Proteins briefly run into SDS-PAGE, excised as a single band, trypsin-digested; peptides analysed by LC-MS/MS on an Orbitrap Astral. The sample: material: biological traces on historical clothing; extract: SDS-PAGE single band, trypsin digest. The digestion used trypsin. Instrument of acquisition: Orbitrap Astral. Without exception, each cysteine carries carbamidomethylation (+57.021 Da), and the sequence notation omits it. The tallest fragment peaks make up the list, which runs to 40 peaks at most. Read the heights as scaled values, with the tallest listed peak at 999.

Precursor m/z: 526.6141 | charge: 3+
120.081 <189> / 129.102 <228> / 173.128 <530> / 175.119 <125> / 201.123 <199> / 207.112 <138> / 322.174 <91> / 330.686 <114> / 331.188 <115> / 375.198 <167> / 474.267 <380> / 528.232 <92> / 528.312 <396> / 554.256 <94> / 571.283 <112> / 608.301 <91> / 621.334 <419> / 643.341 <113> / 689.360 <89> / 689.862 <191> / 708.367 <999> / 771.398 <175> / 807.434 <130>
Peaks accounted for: 120.081 imm. F; 173.128 a2; 175.119 y1; 201.123 b2; 322.174 b6 2+; 375.198 y3; 474.267 y4; 621.334 y5; 643.341 b6; 689.360 y12 2+; 708.367 y6; 771.398 b7; 807.434 y7
Suggested sequence: SLKEGQQVSFVAER
Assignment confidence: 0.99
Molecular formula: C68H112N20O23 | Share of listed intensity explained: 70% | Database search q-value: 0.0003 | Precursor neutral mass: 1576.820 Da | Order not fixed by the main ion series: S1-L2, K3-Q6, A12-E13